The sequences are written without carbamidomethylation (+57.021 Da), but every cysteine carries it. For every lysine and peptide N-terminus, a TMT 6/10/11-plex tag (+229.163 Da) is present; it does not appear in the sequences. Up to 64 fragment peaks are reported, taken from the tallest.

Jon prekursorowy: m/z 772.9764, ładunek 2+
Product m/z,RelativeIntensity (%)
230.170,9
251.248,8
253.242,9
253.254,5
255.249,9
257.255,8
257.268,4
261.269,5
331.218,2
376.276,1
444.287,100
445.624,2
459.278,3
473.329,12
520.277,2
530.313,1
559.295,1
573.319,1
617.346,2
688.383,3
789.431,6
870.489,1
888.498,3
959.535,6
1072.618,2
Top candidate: TQASATVAIPK (confidence 99%)
Modifications: only the fixed ones
Calculated mass: 1543.9339 Da
Mass error: +2.8 ppm
Explained intensity: 25%
Bond coverage: 10 of 10
Peptide ends: one end was not made by the enzyme
Marked peaks: 230.170 -> tag ion, 331.218 -> b1, 376.276 -> y1, 459.278 -> b2, 473.329 -> y2, 530.313 -> b3, 617.346 -> b4, 688.383 -> b5, 789.431 -> b6, 870.489 -> b7-H2O, 888.498 -> b7, 959.535 -> b8, 1072.618 -> b9

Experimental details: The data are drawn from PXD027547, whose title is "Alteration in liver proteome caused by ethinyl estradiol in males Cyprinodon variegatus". The biological source of the sample is Cyprinodon variegatus. Sample details: run type: fraction series; material: liver; sex: male; TMT mix: 5 ethinyl estradiol 100 ng/L pools and 5 solvent control (DMSO) pools; time: 7 days exposure. enzyme=trypsin. Acquisition instrument: LTQ Orbitrap Elite.